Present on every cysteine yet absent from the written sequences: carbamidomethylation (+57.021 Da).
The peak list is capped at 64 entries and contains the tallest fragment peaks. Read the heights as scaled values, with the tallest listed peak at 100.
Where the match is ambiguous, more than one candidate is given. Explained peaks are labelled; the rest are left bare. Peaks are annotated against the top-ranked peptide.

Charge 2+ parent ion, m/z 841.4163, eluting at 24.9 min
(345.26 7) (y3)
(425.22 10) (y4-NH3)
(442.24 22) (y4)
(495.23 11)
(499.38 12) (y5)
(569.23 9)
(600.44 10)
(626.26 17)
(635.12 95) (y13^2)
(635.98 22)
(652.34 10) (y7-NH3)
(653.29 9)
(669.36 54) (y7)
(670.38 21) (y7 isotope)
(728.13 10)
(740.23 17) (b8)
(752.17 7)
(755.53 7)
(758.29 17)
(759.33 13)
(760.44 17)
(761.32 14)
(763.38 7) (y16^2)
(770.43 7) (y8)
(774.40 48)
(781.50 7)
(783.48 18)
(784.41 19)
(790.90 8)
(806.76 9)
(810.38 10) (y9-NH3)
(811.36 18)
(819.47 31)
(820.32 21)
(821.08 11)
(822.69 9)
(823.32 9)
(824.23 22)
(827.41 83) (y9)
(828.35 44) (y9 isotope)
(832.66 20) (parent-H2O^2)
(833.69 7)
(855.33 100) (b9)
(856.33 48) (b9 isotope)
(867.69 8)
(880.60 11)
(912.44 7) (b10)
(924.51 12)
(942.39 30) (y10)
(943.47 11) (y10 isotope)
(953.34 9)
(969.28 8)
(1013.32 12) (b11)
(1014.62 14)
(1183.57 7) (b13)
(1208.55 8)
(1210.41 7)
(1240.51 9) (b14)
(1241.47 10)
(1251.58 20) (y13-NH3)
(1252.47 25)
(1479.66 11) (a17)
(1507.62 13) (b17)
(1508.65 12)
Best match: GVAGEP(+15.99)GRDGTP(+15.99)GGPGIR (70%); none of these (30%)

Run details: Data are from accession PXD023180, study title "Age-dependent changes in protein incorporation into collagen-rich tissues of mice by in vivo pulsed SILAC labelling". The sample comes from Mus musculus. Sample details: treatment: pulsed SILAC heavy lysine diet. Peptides were generated by digestion with trypsin. The experiment used CID for fragmentation. Low-resolution MS/MS; allow 0.5 m/z on fragment masses.